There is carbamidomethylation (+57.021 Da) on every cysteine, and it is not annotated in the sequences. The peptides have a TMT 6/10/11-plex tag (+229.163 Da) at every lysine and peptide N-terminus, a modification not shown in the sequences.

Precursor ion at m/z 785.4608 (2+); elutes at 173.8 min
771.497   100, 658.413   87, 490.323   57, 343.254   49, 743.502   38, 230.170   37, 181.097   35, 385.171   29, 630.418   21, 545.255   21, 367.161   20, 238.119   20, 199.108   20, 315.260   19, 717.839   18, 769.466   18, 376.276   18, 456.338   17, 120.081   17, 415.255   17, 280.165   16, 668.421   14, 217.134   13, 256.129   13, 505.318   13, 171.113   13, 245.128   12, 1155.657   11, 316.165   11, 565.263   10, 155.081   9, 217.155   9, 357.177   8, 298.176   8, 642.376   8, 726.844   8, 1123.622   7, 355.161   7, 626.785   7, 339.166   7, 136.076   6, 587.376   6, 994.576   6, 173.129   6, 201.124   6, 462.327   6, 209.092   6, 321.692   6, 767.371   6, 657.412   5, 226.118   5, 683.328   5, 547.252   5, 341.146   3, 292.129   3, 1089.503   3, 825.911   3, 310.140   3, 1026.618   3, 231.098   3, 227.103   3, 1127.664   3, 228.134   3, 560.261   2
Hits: {"IFPAIPGTEPTVV": "very strong, 99%"}
Elemental formula: C72[13C]4H121N14[15N]O20; Share of listed intensity explained: 59%; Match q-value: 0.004; Source protein: Vacuolar protein sorting-associated protein 11 homolog (VPS11, Q9H270); Position in protein: 131-143; Residues whose order the peaks leave open: P6-T8, P10-T11
Labelled peaks: 217.155 y2; 415.255 y4; 343.254 b1; 490.323 b2; 587.376 b3; 658.413 b4; 771.497 b5; 1026.618 b8; 1155.657 b9; 315.260 a1; 462.327 a2; 630.418 a4; 743.502 a5; 1127.664 a9; 238.119 PGT-H2O internal; 256.129 PGT internal; 280.165 PTV-H2O internal; 298.176 PTV internal; 316.165 FPA internal; 385.171 PGTE internal; 120.081 F immonium; 230.170 cleaved tag

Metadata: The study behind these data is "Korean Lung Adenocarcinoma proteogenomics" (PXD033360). The biological source of the sample is Homo sapiens. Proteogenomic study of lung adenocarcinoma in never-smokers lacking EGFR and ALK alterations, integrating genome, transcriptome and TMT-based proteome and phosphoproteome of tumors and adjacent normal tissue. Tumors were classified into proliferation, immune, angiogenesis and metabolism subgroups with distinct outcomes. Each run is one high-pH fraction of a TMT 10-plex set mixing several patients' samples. Recorded for this sample: material: lung tissue; clinical group: never-smoker lung adenocarcinoma without EGFR or ALK alteration; extract: tryptic peptides, high-pH reversed-phase fraction, global proteome; fraction: 10. Proteins were proteolysed with trypsin. The instrument in this experiment was Q Exactive; ions were fragmented by HCD.